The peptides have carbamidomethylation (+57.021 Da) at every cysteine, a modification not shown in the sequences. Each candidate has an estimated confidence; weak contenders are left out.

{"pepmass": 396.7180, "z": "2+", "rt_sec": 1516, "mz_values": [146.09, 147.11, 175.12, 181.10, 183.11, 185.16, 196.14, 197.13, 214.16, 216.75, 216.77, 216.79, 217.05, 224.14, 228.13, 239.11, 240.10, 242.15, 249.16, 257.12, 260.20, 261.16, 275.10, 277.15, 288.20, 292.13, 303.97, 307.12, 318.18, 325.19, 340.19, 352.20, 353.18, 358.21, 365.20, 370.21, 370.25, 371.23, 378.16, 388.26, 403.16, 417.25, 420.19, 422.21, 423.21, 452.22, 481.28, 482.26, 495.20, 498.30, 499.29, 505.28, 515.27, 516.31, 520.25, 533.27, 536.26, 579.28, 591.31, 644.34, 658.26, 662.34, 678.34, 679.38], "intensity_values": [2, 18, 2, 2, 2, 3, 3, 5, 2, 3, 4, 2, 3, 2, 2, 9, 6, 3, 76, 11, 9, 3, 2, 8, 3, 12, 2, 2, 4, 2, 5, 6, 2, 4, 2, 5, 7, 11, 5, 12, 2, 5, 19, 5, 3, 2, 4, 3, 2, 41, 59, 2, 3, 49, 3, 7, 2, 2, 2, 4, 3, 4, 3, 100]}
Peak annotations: y1 = 147.11; y4 = 452.22; b2 = 228.13; b5 = 499.29; b5-H2O = 481.28; b5-NH3 = 482.26
Candidate: LNIASM(ox)K, weak

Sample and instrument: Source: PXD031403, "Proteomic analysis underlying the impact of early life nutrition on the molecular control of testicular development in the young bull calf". The sample under study is from Bos taurus. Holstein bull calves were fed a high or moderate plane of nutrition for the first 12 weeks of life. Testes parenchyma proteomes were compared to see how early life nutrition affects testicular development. The sample: material: testes parenchyma. The digesting enzyme was trypsin. Acquisition details: instrument Q Exactive, fragmentation HCD.